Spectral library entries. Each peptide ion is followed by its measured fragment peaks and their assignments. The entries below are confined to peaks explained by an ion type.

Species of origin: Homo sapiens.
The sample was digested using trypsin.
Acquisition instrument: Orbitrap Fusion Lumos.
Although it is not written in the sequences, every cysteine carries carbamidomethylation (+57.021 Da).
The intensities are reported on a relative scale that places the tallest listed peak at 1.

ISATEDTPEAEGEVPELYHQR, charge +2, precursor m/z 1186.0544
175.12  0.104 <y1>
298.14  0.089 <int. PEA>
303.18  0.144 <y2>
440.24  0.207 <y3>
603.29  0.090 <y4>
716.38  0.181 <y5>
827.41  0.105 <y14(2+)>
942.48  1.000 <y7>
1041.54  0.181 <y8>
1177.03  0.128 <precursor-18(2+)>
1177.56  0.131 <precursor-17(2+)>
1227.61  0.451 <y10>
1356.66  0.182 <y11>
1427.68  0.163 <y12>
1636.75  0.113 <y14-17>
1653.79  0.794 <y14>
Assignment confidence: confident, 99%

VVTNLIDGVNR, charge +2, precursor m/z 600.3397
171.15  0.621 <a2>
175.12  0.179 <y1>
199.14  0.364 <b2>
200.14  0.067 <int. NL-28>
201.12  0.079 <int. VT>
216.10  0.213 <int. TN>
228.13  0.072 <int. NL>
289.16  0.063 <y2>
300.19  0.063 <b3>
329.18  0.132 <int. TNL>
445.25  0.504 <y4>
527.32  0.102 <b5>
560.28  0.604 <y5>
591.34  0.088 <precursor-18(2+)>
591.82  0.074 <precursor-17(2+)>
673.36  0.733 <y6>
786.44  0.314 <y7>
883.46  0.058 <y8-17>
900.49  0.277 <y8>
1001.53  1.000 <y9>
Assignment confidence: confident, 99%